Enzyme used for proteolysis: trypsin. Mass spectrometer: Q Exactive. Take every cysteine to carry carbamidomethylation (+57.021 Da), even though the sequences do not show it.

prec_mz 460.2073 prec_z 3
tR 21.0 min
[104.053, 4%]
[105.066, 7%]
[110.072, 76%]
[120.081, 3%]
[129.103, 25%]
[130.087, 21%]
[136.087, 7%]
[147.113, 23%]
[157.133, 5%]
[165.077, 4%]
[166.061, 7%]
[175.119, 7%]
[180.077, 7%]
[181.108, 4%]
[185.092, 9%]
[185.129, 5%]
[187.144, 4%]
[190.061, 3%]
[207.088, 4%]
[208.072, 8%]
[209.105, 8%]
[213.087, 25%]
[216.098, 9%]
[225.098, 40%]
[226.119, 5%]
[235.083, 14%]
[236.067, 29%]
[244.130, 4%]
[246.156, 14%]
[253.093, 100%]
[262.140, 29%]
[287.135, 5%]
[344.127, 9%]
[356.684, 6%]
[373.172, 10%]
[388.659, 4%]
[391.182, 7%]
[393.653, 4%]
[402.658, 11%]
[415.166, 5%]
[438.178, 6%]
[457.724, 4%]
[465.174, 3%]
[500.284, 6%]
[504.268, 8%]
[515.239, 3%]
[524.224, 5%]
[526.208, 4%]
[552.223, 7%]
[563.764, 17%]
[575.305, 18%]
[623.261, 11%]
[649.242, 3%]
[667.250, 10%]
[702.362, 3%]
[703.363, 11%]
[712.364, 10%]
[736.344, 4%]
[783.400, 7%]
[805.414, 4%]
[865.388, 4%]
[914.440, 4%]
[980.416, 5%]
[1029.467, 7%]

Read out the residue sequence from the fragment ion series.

Charge 3+ and m/z 460.2073 put the neutral mass of the precursor at 1377.600 Da.

Series: y; read from: C-terminus; start: water plus a proton (19.018):
y1 147.113: +128.095 = K
y2 262.140: +115.027 = D
y3 391.182: +129.042 = E
y4 504.268: +113.086 = L/I
y5 575.305: +71.037 = A
y6 712.364: +137.059 = H
y7 783.400: +71.036 = A
y8 914.440: +131.040 = M
y9 1029.467: +115.027 = D
Last y -> MH+ (whole peptide): 349.14 = perhaps W + Y (order unknown)

Series: b; read from: N-terminus; start: a proton (1.007):
b2 253.093: +252.086 = perhaps D + H (order unknown)
b4 465.174: +212.081 = perhaps D + P (order unknown)
b6 667.250: +202.076 = perhaps A + M, or D + S, or T + T (order unknown)

Between the cleavages of b 253.093 and y 1029.467, by the precursor mass: 97.05 = P

Partial sequence: (252.086 Da)PDMAHALEDK. Mass does not tell L from I, so L stands for either.

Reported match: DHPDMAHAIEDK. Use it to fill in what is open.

252.086 = DH (calculated 252.086)
The peptide's calculated mass is 1377.598 Da.

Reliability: firm, 99%
What each peak is: 147.113 is y1 +K, 262.140 is y2 +D, 391.182 is y3 +E, 504.268 is y4 +I, 575.305 is y5 +A, 712.364 is y6 +H, 356.684 is y6++, 783.400 is y7 +A, 914.440 is y8 +M, 457.724 is y8++, 1029.467 is y9 +D, 515.239 is y9++, 563.764 is y10++ +P, 253.093 is b2 +DH, 465.174 is b4 +PD, 667.250 is b6 +MA, 402.658 is b7++ +H, 438.178 is b8++ +A, 129.103 is y1-H2O, 130.087 is y1-NH3, 244.130 is y2-H2O, 373.172 is y3-H2O, 235.083 is b2-H2O, 649.242 is b6-H2O, 393.653 is b7-H2O++, 225.098 is a2, 157.133 is int. AI-CO, 181.108 is int. AH-CO, 185.092 is int. PD-CO, 185.129 is int. AI, 209.105 is int. AH, 213.087 is int. PD, 344.127 is int. PDM, 415.166 is int. PDMA, 552.223 is int. PDMAH, 623.261 is int. PDMAHA, 104.053 is immonium M, 110.072 is immonium H